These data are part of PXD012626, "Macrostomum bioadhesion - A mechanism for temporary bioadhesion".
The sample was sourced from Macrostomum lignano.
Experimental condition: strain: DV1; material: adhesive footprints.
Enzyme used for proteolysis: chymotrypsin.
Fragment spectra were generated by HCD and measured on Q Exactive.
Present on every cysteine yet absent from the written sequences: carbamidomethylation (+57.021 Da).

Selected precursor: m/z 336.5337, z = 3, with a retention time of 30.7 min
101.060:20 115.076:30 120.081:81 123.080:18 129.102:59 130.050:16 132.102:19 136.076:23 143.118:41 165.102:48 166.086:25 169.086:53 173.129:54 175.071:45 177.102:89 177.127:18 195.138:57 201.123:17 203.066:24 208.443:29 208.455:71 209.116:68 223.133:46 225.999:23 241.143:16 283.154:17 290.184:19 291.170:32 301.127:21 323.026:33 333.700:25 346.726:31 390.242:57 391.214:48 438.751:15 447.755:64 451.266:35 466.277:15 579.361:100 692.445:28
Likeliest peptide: IDSLKRYL
Conf.: confident, 99%
PTMs: none | Formula: C46H78N12O13 | Calculated mass: 1006.5811 Da | Mass error: -1.8 ppm | Matched intensity: 27% | Bonds covered: 6 of 7 | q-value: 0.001 | Species: Homo sapiens | Measured neutral mass: 1006.579 Da | Residues whose order the peaks leave open: R6-Y7
What each peak is: y1 (132.102), y3 (451.266), y4 (579.361), y4(2+) (290.184), y5 (692.445), y5(2+) (346.726), y6(2+) (390.242), y7(2+) (447.755), b7(2+) (438.751), a2 (201.123), immonium Y (136.076)